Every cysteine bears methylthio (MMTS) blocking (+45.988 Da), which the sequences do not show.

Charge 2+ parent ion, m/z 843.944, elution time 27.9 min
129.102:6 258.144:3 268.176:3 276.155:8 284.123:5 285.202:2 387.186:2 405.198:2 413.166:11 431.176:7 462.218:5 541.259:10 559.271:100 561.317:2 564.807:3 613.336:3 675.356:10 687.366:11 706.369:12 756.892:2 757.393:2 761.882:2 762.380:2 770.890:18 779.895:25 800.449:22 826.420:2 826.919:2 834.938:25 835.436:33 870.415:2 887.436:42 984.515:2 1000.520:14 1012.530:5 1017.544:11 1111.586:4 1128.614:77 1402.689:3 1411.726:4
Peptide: KREFNPDLKPGEEK
Estimated probability: 99%
Not ruled out: nothing close
Chemical formula: C74H119N21O24 | Calculated monoisotopic mass: 1685.8737 Da | Intensity explained: 94% | Backbone bonds with an ion: 11 of 13 | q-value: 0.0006 | Order not fixed by the main ion series: E3-F4, P6-D7
Fragment assignments: y5+ (559.271), b9+ (1128.614), b7+ (887.436), p-NH3++ (835.436), y13++ (779.895), p-H2O++ (834.938), y7+ (800.449), b13++ (770.890), b8+ (1000.520), b12++ (706.369), int(PGEE) (413.166), y6+ (687.366), y5-H2O+ (541.259), b5+ (675.356), y2+ (276.155), y1-H2O+ (129.102), int(PGE) (284.123), y4+ (462.218), y9+ (1012.530), b12+ (1411.726), b9-NH3+ (1111.586), y2-H2O+ (258.144), y12+ (1402.689), b2-NH3+ (268.176), b10++ (613.336), b9++ (564.807), b2+ (285.202), y3+ (405.198), b13-NH3++ (762.380), y3-H2O+ (387.186), b7-NH3+ (870.415), b4+ (561.317), b13-H2O++ (761.882)

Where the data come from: Digest: trypsin. Peptides were fragmented with HCD.